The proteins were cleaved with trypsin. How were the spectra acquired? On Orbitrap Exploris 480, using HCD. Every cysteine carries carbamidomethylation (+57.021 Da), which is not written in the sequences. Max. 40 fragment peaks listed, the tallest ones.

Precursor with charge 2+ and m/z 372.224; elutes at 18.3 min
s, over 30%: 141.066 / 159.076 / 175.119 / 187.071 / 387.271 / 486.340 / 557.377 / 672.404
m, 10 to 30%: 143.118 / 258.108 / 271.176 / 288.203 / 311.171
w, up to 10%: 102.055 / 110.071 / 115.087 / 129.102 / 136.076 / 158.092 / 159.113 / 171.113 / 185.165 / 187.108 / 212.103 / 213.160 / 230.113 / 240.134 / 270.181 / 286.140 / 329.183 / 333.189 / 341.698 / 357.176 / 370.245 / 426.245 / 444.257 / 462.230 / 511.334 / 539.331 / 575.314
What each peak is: y1+ +R (175.119), y2+ +L (288.203), y3+ +V (387.271), y4+ +V (486.340), y5+ +A (557.377), y6+ +D (672.404), b2+ +AD (187.071), b3+ +A (258.108), b4+ +V (357.176), y1-NH3+ (158.092), y2-NH3+ (271.176), y3-NH3+ (370.245), a2+ (159.076), a3+ (230.113), a4+ (329.183), int(AV-CO) (143.118), int(AV) (171.113), int(VL-CO) (185.165), int(VL) (213.160), int(AVV) (270.181), int(DAV) (286.140)
Shortlist: {"ADAVVLR": "99%"}
Modified residues: none; Bond coverage: 6 of 6; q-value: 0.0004; Measured neutral mass: 742.433 Da; Residues whose order the peaks leave open: none